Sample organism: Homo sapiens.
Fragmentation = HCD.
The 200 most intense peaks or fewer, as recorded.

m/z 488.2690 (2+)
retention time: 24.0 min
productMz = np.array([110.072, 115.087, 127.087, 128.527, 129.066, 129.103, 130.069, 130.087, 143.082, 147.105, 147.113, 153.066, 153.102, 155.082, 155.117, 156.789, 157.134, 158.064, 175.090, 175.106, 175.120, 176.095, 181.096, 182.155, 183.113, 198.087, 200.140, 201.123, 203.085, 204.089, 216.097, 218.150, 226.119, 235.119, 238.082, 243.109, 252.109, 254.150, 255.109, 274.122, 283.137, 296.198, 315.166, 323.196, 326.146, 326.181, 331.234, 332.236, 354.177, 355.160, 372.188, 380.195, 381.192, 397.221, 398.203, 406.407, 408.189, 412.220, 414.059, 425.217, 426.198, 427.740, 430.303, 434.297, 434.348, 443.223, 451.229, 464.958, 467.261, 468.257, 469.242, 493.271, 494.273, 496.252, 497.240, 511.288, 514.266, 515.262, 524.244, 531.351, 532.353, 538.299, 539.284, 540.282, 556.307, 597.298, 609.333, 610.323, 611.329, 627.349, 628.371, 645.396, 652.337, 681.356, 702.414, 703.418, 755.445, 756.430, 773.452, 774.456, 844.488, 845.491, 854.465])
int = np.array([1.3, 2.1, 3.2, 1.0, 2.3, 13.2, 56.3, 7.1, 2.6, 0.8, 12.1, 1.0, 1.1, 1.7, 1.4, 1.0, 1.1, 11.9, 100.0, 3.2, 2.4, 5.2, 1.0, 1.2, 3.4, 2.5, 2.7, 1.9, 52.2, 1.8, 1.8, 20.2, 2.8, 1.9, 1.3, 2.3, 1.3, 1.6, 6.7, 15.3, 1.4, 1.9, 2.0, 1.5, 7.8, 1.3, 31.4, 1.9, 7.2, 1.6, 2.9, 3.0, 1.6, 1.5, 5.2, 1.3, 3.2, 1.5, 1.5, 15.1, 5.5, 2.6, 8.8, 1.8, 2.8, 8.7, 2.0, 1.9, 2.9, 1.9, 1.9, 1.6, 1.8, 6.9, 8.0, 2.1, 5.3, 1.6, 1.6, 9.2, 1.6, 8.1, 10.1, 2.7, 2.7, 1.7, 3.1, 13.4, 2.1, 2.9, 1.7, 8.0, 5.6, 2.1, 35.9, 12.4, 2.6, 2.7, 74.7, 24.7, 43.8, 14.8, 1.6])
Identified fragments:
  115.087 int. AA-CO
  129.066 int. AG
  129.103 y1-H2O+
  130.087 y1-NH3+
  143.082 int. AA
  147.113 y1+
  175.090 a2+
  176.095 a2+ 13C
  198.087 int. NT-H2O
  200.140 y2-H2O+
  201.123 y2-NH3+
  203.085 b2+
  204.089 b2+ 13C
  216.097 int. NT
  218.150 y2+
  243.109 int. AGN
  274.122 b3+
  315.166 int. NTV
  331.234 y3+
  332.236 y3+ 13C
  372.188 int. GNTV
  430.303 y4+
  531.351 y5+
  532.353 y5+ 13C
  628.371 y6-NH3+
  645.396 y6+
  702.414 y7+
  703.418 y7+ 13C
  755.445 y8-H2O+
  756.430 y8-NH3+
  773.452 y8+
  774.456 y8+ 13C
  844.488 y9+
  845.491 y9+ 13C
First choice: MAAGNTVIAK
Posterior probability: 0.99
Chemical formula: C41H74N12O13S | Monoisotopic mass: 974.5219 Da | Precursor mass error: +1.6 ppm | Bonds covered: 9 of 9 | Source protein: 2-aminomuconic semialdehyde dehydrogenase (ALDH8A1, Q9H2A2) | Measured neutral mass: 974.523 Da | Residues the ladder does not order: none